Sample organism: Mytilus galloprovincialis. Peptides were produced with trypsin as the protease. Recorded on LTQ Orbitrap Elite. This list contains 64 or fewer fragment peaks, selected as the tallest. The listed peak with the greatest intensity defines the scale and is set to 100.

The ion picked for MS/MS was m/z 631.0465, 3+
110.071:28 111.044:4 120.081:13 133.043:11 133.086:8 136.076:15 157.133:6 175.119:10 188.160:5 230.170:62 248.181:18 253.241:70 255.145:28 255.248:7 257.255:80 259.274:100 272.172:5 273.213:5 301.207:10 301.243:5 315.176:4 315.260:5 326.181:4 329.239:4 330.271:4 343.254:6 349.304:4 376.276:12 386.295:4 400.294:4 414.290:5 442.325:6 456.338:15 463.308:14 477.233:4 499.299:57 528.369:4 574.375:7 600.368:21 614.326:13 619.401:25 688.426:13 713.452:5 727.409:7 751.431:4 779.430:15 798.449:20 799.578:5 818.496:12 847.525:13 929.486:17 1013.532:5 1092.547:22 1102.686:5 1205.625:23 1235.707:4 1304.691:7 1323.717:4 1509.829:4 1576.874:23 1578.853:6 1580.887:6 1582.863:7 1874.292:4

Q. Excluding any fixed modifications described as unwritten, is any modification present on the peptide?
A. Yes - a TMT 6/10/11-plex tag on the N-terminus and a TMT 6/10/11-plex tag on K1.

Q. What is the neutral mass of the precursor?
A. In daltons, 1890.118, from (m/z − 1.00728) × 3.

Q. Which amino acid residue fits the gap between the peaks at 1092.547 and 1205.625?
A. The difference is 113.078, which corresponds to leucine or isoleucine (L/I), residue mass 113.084.

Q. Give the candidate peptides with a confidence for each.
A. (+229.16)-K(+229.16)VLYMAIDGVAPR - 99%

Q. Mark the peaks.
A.
| m/z | ion |
|---|---|
| 175.119 | y1 |
| 272.172 | y2 |
| 499.299 | y5 |
| 614.326 | y6 |
| 727.409 | y7 |
| 798.449 | y8 |
| 929.486 | y9 |
| 1092.547 | y10 |
| 1205.625 | y11 |
| 1304.691 | y12 |
| 799.578 | b3 |
| 400.294 | b3(2+) |
| 255.145 | y2-NH3 |
| 326.181 | y3-NH3 |
| 136.076 | imm(Y) |
| 230.170 | intact tag |